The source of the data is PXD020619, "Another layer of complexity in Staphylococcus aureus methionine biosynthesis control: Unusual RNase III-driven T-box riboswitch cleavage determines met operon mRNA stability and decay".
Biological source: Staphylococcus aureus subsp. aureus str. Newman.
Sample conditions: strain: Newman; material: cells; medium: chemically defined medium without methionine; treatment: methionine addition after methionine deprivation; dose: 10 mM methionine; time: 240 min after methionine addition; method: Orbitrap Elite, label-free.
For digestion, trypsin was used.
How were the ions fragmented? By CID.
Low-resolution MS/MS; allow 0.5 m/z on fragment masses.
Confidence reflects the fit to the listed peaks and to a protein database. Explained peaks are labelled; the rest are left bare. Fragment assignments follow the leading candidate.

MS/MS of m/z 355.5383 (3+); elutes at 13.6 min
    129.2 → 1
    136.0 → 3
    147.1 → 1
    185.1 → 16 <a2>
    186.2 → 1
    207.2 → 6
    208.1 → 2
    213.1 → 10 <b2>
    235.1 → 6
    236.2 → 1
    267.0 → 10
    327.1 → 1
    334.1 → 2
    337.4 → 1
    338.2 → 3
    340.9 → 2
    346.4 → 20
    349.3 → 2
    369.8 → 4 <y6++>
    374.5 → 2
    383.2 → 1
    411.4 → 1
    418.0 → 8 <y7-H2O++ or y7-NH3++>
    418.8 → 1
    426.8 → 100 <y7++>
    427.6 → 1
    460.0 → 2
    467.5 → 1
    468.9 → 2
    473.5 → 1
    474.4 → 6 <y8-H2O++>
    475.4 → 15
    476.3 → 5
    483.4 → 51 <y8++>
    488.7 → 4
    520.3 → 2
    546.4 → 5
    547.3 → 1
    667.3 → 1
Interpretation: VLNAFHHVK
Conf.: 0.99
Mods: none; Precursor error: +0.3 ppm; Matched intensity: 64%; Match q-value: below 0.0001; From protein: Uncharacterized protein (NWMN_1215, A0A0H3K8C2); Location: 33-41; Taxon: Staphylococcus aureus; Residues the ladder does not order: A4-K9